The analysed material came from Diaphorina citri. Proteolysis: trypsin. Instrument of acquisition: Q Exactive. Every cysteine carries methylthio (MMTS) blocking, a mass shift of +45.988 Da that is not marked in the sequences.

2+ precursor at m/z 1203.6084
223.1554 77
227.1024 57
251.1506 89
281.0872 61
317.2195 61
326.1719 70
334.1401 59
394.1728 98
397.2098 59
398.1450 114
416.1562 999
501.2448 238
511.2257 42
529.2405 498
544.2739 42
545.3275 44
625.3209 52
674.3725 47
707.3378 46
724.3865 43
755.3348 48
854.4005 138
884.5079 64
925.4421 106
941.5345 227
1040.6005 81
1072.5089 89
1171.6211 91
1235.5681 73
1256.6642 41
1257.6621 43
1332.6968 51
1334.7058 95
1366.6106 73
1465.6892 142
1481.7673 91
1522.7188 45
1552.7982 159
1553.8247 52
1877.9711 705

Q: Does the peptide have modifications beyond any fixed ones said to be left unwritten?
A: No, none to report.

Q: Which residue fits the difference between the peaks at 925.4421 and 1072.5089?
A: Gap 147.0668: phenylalanine (F), residue mass 147.0684.

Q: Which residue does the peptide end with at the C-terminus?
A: Lysine, symbol K.

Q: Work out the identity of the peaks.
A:
317.2195: y3+
545.3275: y5+
674.3725: y6+
884.5079: y8+
941.5345: y9+
1040.6005: y10+
1171.6211: y11+
1334.7058: y12+
1481.7673: y13+
1552.7982: y14+
1877.9711: y17+
416.1562: b3+
529.2405: b4+
755.3348: b6+
854.4005: b7+
925.4421: b8+
1072.5089: b9+
1235.5681: b10+
1366.6106: b11+
1465.6892: b12+
1522.7188: b13+
398.1450: b3-H2O+
511.2257: b4-H2O+
501.2448: a4+
223.1554: int HL-CO
227.1024: int PE
251.1506: int HL
326.1719: int PEV
397.2098: int PEVA
544.2739: int PEVAF
707.3378: int PEVAFY

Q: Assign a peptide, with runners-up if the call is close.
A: YDHLPEVAFYMVGPIEEVVAK
Est. probability: 0.99

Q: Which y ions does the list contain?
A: y3, y5, y6, y8, y9, y10, y11, y12, y13, y14 and y17.

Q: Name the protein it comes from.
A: ATP synthase subunit beta (LOC103512041, A0A3Q0J398), residues 268 to 288.

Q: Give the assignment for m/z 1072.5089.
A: The m/z 1072.5089 peak is b9+, meaning the first 9 residues (YDHLPEVAF), charge 1+.

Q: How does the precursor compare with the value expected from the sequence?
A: The mass error is +1.9 ppm, as the calculated m/z is 1203.6061.